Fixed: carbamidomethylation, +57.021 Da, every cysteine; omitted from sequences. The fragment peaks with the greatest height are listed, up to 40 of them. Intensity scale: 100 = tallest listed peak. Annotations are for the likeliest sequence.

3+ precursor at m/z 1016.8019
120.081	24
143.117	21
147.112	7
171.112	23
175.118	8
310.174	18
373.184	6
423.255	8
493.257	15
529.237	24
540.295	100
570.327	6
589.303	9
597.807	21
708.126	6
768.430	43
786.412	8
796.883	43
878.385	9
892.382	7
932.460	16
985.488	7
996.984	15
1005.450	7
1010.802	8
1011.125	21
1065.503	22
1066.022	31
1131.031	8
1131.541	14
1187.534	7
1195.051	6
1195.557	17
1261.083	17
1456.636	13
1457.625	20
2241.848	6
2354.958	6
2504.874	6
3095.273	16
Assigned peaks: 120.081 -> Imm-F, 175.118 -> y1, 529.237 -> b5, 540.295 -> y8 2+, 597.807 -> y9 2+, 786.412 -> y6, 796.883 -> y12 2+, 932.460 -> y15 2+, 996.984 -> y16 2+, 1010.802 -> precursor-H2O 3+, 1011.125 -> precursor-NH3 3+, 1065.503 -> y17 2+, 1131.031 -> y18 2+, 1131.541 -> y18 2+ isotope, 1195.051 -> y19 2+, 1195.557 -> y19 2+ isotope, 1456.636 -> b13
Proposed peptide: (pyro)-QAAFQMQMHESALPWDDHRPQVTWR
How sure: good
Alternative assignments: n/a
PTMs: cyclisation to pyroglutamate on the N-terminus
Formula: C135H194N40O38S2
Monoisotopic mass: 3047.3919 Da
Bonds covered: 11 of 24
Organism: Homo sapiens
Measured neutral mass: 3047.384 Da
Order taken from the database: Q1-Q5, S11-L13, P14-D16, H18-R19, P20-W24

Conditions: The sample under study is from Homo sapiens. The peptides result from digestion with trypsin. These are HCD spectra.